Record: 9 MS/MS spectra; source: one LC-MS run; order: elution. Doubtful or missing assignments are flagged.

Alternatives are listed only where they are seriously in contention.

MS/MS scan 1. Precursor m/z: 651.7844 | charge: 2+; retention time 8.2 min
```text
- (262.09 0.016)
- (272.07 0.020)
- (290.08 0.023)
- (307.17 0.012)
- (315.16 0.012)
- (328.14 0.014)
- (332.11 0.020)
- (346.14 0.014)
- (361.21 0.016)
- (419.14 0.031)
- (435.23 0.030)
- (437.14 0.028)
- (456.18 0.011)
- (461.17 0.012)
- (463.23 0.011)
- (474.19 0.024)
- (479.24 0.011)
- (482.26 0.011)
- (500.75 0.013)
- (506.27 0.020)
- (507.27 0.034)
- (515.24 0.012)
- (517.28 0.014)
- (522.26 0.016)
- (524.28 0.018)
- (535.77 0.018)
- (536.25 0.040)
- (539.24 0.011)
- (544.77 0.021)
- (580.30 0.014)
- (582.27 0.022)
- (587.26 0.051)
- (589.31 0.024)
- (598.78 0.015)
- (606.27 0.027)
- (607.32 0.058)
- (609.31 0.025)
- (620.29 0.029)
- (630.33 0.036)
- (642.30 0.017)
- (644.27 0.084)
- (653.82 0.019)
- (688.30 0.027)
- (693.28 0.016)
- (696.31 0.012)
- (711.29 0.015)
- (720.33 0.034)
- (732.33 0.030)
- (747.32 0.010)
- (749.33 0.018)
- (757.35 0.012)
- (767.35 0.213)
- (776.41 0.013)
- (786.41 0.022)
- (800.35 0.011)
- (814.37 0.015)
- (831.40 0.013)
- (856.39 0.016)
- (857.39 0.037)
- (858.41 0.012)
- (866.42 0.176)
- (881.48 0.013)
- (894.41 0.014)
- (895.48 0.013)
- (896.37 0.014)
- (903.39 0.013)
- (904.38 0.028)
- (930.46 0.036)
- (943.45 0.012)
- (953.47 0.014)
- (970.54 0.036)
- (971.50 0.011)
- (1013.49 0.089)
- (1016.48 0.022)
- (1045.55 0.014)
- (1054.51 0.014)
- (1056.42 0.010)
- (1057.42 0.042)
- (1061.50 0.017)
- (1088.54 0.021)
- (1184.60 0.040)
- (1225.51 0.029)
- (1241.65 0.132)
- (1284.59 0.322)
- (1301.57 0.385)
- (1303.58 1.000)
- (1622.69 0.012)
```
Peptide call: EC(cam)FVC(cam)TAC(cam)KK
Posterior probability: 0.99
Peak identities: 272.07 b2-18, 290.08 b2, 419.14 b3-18, 435.23 y3, 437.14 b3, 506.27 y4, 587.26 y9(2+), 589.31 y5-18, 607.32 y5, 749.33 y6-18, 767.35 y6, 866.42 y7, 1013.49 y8

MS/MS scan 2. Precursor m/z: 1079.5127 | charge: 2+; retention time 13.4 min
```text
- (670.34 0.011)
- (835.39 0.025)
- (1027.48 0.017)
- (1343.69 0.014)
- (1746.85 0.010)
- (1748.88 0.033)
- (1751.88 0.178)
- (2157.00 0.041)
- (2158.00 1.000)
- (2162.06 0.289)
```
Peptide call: VDQVLHTQTDADPAEEYAR
Posterior probability: 0.60
Could also be: other 0.40
Peak identities: 835.39 y7, 2158.00 prec

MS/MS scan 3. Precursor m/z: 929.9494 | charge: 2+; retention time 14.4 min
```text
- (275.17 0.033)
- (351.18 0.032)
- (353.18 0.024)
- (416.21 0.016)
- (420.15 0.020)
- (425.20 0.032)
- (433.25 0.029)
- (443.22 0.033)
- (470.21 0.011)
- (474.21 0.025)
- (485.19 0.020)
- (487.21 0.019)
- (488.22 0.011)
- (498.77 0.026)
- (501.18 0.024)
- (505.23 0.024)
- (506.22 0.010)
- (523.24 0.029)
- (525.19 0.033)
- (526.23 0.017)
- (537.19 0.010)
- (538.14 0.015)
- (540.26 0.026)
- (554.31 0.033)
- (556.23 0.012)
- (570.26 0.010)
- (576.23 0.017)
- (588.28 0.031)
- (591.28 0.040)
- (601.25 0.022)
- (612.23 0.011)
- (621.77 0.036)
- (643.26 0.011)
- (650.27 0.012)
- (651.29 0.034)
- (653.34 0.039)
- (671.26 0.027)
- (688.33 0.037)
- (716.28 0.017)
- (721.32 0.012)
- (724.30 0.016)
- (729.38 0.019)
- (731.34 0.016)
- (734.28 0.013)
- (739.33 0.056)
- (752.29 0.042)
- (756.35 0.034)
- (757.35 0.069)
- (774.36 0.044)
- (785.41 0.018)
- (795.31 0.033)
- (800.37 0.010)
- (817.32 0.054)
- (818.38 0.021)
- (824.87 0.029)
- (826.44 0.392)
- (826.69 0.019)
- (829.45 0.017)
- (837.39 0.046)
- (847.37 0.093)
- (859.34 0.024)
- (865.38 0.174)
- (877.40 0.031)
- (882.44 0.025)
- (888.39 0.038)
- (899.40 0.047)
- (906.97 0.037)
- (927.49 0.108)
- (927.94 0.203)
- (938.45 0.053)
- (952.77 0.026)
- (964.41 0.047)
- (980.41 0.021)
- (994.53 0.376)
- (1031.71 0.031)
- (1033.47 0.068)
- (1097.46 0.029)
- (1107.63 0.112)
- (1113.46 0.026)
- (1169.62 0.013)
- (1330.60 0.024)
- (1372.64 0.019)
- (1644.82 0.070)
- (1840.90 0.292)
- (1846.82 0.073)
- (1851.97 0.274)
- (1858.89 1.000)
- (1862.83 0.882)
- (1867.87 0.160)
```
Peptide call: SQTSTSC(cam)LPAPPAESVAR
Posterior probability: 0.90
Peak identities: 487.21 b5-18, 505.23 b5, 554.31 y11(2+), 724.30 a7, 729.38 y7, 734.28 b7-18, 752.29 b7, 826.44 y8, 847.37 b8-18, 865.38 b8, 994.53 y10, 1033.47 b10, 1107.63 y11

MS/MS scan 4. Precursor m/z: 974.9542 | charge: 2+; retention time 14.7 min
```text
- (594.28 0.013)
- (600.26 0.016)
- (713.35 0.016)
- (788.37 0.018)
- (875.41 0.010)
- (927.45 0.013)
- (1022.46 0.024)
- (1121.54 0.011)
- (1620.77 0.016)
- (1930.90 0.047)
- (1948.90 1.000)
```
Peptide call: AQEAEALDVSFGHSSSSAR
Posterior probability: 0.90
Peak identities: 594.28 y6, 600.26 b6, 713.35 b7, 788.37 y8, 875.41 y17(2+), 927.45 b9, 1022.46 y10, 1121.54 y11, 1620.77 y16, 1948.90 prec

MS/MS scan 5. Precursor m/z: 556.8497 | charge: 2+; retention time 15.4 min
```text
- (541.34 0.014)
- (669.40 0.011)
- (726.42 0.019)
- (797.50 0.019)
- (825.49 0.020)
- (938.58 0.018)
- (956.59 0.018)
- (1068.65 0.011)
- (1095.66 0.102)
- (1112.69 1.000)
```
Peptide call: RGTLIQGVLR
Posterior probability: 0.90
Peak identities: 541.34 b5, 669.40 b6, 726.42 b7, 797.50 a8, 825.49 b8, 938.58 b9, 956.59 y9, 1112.69 prec

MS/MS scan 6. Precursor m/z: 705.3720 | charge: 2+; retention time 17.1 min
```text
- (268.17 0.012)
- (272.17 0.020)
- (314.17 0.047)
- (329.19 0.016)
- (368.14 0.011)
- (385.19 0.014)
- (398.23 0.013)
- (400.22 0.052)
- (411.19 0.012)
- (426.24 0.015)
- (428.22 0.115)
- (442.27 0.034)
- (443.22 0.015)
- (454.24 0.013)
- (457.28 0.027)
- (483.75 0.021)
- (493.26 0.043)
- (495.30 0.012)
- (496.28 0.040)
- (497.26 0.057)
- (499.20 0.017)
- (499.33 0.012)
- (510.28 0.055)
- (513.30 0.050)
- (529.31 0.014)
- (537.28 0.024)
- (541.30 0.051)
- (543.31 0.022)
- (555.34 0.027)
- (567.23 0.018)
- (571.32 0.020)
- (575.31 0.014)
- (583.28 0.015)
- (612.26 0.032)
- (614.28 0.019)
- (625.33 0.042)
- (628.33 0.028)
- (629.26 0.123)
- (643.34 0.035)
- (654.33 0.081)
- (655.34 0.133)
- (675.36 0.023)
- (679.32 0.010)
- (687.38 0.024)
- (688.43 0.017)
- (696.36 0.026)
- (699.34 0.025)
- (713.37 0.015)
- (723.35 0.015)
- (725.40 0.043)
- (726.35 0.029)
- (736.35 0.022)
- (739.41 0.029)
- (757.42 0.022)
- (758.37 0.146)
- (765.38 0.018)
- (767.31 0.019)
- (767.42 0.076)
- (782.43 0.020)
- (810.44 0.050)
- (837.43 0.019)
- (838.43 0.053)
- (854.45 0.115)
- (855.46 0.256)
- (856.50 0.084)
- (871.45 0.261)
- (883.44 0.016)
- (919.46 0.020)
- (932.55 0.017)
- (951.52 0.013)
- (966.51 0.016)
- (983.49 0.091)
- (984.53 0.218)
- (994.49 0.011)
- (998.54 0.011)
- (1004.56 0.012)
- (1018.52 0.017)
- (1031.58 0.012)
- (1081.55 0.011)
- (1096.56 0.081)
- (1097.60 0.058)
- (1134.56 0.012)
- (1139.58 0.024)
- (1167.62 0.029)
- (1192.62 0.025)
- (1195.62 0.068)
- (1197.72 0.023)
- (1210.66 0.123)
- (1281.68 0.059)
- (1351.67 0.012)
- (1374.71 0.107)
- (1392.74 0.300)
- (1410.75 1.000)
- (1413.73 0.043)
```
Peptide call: EALLESLGSHTPR
Posterior probability: 0.90
Peak identities: 272.17 y2, 314.17 b3, 493.26 y4-17, 510.28 y4, 625.33 b6-18, 654.33 y6, 696.36 prec-18(2+), 767.42 y7, 837.43 y8-17, 854.45 y8, 983.49 y9, 1096.56 y10, 1192.62 y11-17

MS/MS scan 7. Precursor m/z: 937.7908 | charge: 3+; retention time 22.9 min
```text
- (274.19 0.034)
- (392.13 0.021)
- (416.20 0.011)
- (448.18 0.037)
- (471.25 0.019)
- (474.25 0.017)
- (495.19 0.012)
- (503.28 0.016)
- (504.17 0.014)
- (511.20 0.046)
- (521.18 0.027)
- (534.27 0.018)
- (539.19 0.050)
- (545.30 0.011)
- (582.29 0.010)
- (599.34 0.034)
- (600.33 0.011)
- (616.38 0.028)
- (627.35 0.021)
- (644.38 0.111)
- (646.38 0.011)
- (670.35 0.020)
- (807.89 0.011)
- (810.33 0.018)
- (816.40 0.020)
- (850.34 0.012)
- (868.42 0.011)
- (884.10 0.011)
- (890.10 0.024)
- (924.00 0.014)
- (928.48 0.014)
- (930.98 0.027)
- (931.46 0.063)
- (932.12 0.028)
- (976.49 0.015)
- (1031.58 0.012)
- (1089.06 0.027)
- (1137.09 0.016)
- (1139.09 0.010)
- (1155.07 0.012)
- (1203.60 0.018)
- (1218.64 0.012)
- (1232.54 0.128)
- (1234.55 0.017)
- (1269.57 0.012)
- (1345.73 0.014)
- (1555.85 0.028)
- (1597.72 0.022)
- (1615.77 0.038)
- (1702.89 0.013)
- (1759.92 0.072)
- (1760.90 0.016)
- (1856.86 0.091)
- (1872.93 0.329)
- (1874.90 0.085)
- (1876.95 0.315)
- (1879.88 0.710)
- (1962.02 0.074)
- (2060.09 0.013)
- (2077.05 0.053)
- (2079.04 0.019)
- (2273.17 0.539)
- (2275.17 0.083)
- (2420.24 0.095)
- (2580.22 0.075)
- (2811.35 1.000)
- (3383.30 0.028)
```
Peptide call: GSSC(cam)FPVDTTGFSLHSAIYAARPDVR
Posterior probability: 0.90
Peak identities: 274.19 y2, 392.13 b4, 474.25 y8(2+), 521.18 b5-18, 539.19 b5, 850.34 b8, 930.98 y17(2+), 932.12 prec-17(3+), 1137.09 y21(2+), 1218.64 y11, 1269.57 b24(2+), 1555.85 y14, 1702.89 y15, 1759.92 y16, 1962.02 y18, 2077.05 y19, 2273.17 y21, 2420.24 y22, 2580.22 y23, 2811.35 prec
Apparently also in the isolation window: LQQTQAQVDEVVDIMR (2+), giving 471.25 b4, 534.27 y4, 670.35 b6, 1203.60 y10

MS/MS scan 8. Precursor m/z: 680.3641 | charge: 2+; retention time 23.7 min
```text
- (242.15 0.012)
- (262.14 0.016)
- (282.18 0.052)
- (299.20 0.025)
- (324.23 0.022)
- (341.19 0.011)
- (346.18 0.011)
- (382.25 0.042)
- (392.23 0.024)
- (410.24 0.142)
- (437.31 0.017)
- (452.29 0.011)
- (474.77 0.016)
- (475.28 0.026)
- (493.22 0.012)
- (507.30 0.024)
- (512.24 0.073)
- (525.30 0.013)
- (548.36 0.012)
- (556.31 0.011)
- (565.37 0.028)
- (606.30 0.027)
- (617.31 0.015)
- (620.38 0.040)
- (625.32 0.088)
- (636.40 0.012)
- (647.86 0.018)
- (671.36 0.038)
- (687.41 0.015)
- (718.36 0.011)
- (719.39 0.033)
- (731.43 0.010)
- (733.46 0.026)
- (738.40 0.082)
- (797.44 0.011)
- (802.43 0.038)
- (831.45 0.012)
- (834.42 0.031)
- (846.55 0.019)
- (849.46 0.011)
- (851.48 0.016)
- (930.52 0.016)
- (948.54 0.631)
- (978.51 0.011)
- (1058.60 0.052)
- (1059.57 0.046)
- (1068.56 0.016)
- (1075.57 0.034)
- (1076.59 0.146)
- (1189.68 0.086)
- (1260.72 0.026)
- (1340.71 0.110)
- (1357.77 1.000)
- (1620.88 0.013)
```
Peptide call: LGNPFLTQWQR
Posterior probability: 0.90
Peak identities: 617.31 y4, 671.36 prec-18(2+), 718.36 y5, 831.45 y6, 978.51 y7, 1075.57 y8

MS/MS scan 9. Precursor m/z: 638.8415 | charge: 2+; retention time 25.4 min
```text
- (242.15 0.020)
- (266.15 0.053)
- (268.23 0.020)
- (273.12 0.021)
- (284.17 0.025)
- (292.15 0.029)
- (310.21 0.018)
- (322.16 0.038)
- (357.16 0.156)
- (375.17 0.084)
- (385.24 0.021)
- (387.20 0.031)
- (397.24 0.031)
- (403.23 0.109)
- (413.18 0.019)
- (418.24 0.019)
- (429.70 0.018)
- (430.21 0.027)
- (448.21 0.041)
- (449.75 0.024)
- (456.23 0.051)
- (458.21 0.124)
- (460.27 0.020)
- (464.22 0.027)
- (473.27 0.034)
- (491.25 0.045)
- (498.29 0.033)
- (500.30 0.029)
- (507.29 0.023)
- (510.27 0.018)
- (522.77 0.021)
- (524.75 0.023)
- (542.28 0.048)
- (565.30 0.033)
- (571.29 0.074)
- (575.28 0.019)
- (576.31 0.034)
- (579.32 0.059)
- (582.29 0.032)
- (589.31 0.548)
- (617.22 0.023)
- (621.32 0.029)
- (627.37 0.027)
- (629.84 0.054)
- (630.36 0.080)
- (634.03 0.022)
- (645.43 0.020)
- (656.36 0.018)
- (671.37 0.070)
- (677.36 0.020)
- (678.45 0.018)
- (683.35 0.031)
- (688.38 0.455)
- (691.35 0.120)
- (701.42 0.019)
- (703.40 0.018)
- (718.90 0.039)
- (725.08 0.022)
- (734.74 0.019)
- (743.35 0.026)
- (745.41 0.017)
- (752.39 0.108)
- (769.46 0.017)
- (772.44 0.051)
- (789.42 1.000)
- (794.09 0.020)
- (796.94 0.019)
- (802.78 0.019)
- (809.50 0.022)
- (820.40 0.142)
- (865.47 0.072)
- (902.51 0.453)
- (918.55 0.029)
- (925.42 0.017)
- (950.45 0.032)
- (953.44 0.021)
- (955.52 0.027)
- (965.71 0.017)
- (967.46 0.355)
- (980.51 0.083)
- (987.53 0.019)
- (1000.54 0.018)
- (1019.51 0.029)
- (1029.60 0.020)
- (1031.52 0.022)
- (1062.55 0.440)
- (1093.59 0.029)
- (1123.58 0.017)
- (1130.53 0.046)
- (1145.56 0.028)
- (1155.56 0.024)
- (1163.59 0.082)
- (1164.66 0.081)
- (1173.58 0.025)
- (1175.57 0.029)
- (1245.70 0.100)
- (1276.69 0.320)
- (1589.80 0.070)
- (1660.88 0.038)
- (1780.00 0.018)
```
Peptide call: LTC(cam)LTVWLDR
Posterior probability: 0.99
Peak identities: 273.12 y2-17, 357.16 b3-18, 375.17 b3, 403.23 y3, 522.77 y8-18(2+), 571.29 b5-18, 582.29 y9(2+), 589.31 b5, 629.84 prec-18(2+), 688.38 b6, 789.42 y6, 902.51 y7, 987.53 b8, 1062.55 y8, 1145.56 y9-18, 1163.59 y9

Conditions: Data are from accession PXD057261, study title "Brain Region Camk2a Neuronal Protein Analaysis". Sample origin: Mus musculus. Brain tissue sonicated in urea/SDS lysis buffer, lipid and nucleic acid removal, pre-clearing, enrichment of azide-labelled proteins on DBCO agarose beads, digestion, desalting; nanoElute C18 25 cm, 32 min gradient, timsTOF Pro DDA-PASEF. Sample conditions: extract: BONCAT-labelled protein enrichment (DBCO beads). Peptides were produced with trypsin as the protease. Tandem mass spectra were obtained on timsTOF Pro.